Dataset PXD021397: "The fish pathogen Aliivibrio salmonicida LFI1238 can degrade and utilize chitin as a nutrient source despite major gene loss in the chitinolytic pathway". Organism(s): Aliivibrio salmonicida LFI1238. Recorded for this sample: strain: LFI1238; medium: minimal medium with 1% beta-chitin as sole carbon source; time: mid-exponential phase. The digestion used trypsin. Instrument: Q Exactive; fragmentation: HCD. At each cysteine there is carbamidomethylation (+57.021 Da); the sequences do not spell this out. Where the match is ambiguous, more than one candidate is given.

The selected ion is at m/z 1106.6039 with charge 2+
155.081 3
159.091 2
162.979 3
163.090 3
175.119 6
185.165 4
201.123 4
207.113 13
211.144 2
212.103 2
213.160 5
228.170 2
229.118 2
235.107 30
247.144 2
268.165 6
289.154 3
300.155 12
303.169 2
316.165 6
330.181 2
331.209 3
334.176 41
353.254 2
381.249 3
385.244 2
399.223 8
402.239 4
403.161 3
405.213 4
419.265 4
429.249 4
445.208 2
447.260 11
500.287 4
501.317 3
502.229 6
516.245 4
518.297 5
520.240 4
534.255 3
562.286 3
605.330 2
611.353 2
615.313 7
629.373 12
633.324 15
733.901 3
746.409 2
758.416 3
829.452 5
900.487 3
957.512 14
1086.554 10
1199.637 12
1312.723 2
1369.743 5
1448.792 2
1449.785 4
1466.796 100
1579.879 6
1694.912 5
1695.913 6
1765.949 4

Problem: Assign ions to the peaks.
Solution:
- 175.119: y1 +R
- 331.209: y3 +GV
- 501.317: y5 +GL
- 629.373: y7 +GA
- 758.416: y8 +E
- 829.452: y9 +A
- 957.512: y11 +GA
- 1086.554: y12 +E
- 1199.637: y13 +I
- 1369.743: y15 +GL
- 1466.796: y16 +P
- 733.901: y16++
- 1579.879: y17 +I
- 1694.912: y18 +D
- 1765.949: y19 +A
- 235.107: b2 +SF
- 334.176: b3 +V
- 447.260: b4 +I
- 518.297: b5 +A
- 633.324: b6 +D
- 746.409: b7 +I
- 900.487: b9 +PG
- 1312.723: b13
- 1448.792: y16-H2O
- 316.165: b3-H2O
- 429.249: b4-H2O
- 500.287: b5-H2O
- 615.313: b6-H2O
- 207.113: a2
- 419.265: a4
- 605.330: a6
- 155.081: PG internal
- 185.165: VI-CO internal
- 201.123: DI-CO internal
- 211.144: IP internal
- 213.160: VI internal
- 229.118: DI internal
- 247.144: FV internal
- 268.165: IPG internal
- 300.155: IAD internal
- 381.249: IPGL internal
- 399.223: VIAD internal
- 1449.785: y16-H2O iso1
- 1695.913: y18 iso1

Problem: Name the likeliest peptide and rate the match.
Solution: SFVIADIPGLIEGAAEGAGLGVR
Probability correct: 0.99

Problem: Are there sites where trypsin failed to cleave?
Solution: None present.

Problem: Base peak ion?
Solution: m/z 1466.796 = y16; the last 16 residues (PGLIEGAAEGAGLGVR), charge 1+.